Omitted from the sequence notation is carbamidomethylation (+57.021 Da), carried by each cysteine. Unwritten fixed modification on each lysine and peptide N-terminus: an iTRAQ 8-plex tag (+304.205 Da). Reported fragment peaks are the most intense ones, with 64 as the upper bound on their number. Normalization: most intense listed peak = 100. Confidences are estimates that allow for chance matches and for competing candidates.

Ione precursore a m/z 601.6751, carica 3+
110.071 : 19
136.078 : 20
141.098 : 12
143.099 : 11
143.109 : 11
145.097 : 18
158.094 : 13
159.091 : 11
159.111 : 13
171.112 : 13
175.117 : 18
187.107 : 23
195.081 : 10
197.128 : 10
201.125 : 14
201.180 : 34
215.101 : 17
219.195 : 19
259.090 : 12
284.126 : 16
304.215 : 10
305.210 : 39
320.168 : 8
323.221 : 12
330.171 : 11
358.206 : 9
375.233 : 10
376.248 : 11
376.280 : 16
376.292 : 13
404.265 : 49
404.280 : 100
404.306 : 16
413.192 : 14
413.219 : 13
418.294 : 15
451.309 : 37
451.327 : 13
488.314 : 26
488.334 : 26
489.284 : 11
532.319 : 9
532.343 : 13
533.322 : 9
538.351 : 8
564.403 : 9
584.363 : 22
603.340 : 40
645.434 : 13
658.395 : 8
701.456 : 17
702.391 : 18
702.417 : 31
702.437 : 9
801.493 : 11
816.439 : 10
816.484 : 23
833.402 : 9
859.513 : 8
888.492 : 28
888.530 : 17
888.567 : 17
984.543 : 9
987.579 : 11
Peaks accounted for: y_1+ +R (175.117); y_3+ +TV (375.233); y_4+ +L (488.314); y_5+ +D (603.340); y_6+ +V (702.417); y_7+ +V (801.493); y_8+ +S (888.530); y_9+ +V (987.579); b_1+ +V (404.280); b_4+ +PTV (701.456); b_5+ +D (816.484); y_1-NH3+ (158.094); y_3-NH3+ (358.206); b_3-H2O+ (584.363); a_1+ (376.292); cleaved tag (305.210)
Proposed peptide: VPTVDVSVVDLTVR
Probability: 99%
Modified residues: only the fixed ones
Elemental formula: C73[13C]7H139N20[15N]O25
Monoisotopic mass: 1802.0456 Da
Mass error: -23.4 ppm
Measured neutral mass: 1802.003 Da

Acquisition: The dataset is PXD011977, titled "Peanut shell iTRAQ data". The sample was sourced from Arachis hypogaea. Sample details: run type: fraction series; material: shell; extract: high-pH reversed-phase peptide fraction; itraq channels: mixed treatment conditions. The proteins were cleaved with trypsin. The data come from TripleTOF 5600.